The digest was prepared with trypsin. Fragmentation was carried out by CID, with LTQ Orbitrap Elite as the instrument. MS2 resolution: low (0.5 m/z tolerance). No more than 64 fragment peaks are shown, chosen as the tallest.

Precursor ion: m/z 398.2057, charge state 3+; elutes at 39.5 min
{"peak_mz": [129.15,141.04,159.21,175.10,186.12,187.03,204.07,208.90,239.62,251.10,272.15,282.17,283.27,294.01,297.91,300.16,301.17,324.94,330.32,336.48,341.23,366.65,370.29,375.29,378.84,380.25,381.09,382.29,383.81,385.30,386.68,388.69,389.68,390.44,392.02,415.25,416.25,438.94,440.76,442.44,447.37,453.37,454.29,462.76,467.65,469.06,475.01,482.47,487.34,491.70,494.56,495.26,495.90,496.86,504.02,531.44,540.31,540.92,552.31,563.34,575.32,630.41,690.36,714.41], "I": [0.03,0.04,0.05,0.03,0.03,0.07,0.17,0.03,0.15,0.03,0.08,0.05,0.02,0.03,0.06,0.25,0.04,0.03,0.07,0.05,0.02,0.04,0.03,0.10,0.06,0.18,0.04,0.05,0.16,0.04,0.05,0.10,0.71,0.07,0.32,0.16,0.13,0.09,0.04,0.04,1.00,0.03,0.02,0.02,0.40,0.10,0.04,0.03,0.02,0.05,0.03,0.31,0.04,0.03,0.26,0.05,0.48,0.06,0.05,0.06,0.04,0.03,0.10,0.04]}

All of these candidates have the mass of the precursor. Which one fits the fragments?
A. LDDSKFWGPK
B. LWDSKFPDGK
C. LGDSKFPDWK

B fits best.

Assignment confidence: 0.99
Peak assignments:
y8++: 447.37
y7++ or b6++: 389.68
y9++: 540.31
b8++: 495.26
b2: 300.16
b6-H2O++: 380.25
y2: 204.07
b3: 415.25
a2: 272.15
y5: 563.34
imm W: 159.21
b5: 630.41